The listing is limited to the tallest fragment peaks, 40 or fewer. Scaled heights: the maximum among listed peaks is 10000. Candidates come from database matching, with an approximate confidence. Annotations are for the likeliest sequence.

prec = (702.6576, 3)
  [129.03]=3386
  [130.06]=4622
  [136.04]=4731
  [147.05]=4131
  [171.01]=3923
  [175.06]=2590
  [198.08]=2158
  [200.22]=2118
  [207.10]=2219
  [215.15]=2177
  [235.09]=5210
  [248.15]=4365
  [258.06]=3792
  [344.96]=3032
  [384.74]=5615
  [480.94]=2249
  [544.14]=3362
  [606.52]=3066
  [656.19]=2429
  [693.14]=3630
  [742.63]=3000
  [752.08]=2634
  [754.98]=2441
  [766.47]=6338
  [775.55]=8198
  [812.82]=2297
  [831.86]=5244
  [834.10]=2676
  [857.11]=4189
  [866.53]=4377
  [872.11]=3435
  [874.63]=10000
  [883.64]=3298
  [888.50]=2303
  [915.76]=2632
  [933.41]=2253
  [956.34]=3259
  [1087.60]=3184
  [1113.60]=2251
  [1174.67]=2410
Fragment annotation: 129.03 is y1-H2O | 136.04 is imm(Y) | 147.05 is y1 | 248.15 is y2 | 544.14 is y11²⁺ | 606.52 is y6 | 656.19 is y13²⁺ | 693.14 is y7 | 831.86 is y16²⁺ | 1087.60 is y11 | 1174.67 is y12
Leading candidate: VPC(cam)STSYHSSGLHSSDGVTK (prob. 90%)
Elemental formula: C87H136N26O33S
Intensity explained: 28%
Backbone bonds with an ion: 8 of 19
Source protein: Phosphatase and actin regulator 1 (Phactr1, P62024)
Organism: Rattus norvegicus
Observed mass: 2104.951 Da
Residues whose order the peaks leave open: V1-S4, T5-Y7, S10-H13, S15-V18

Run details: Sample from Rattus norvegicus. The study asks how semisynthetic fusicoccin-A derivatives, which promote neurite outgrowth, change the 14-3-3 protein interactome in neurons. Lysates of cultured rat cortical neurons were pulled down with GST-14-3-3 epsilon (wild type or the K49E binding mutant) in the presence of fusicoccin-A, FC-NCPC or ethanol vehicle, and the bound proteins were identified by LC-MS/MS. Sample conditions: material: cortical neuron lysate; time: 7 days in vitro; extract: GST-14-3-3 epsilon pull-down. Cleavage enzyme: trypsin. MS used: Orbitrap Fusion. Fragment tolerance: 0.5 m/z.